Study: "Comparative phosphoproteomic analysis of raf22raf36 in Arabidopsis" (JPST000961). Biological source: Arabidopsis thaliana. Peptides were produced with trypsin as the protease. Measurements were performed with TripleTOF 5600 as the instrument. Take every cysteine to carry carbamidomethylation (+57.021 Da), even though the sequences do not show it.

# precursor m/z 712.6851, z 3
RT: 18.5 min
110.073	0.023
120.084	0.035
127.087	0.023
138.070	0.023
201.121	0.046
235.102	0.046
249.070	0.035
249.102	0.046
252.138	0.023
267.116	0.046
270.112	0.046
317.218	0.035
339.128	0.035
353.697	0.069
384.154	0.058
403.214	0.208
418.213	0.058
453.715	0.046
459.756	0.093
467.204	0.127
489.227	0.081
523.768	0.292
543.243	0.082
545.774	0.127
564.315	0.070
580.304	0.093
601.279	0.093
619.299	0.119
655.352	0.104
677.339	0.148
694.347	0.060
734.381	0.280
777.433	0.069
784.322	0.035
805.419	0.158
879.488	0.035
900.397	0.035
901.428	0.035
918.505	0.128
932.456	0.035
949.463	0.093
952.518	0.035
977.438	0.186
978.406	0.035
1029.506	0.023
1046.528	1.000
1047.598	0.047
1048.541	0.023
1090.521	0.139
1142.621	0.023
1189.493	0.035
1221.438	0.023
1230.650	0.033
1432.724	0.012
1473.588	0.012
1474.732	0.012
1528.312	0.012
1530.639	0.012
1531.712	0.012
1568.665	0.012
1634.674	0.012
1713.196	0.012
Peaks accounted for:
m/z 1046.528: y10
m/z 523.768: y10^2
m/z 580.304: y11^2
m/z 1230.650: y12
m/z 453.715: b8^2
m/z 977.438: b9
m/z 489.227: b9^2
m/z 1090.521: b10
m/z 545.774: b10^2
m/z 1029.506: y10-NH3
m/z 270.112: internal DPG
Rank 1: DMM(+15.99)DKLVGAISKSDPGVSNR
Match confidence: 35%
Next best: DM(+15.99)MDKLVGAISKSDPGVSNR 25%
These differ only in where the modification sits.
Precursor neutral mass: 2135.033 Da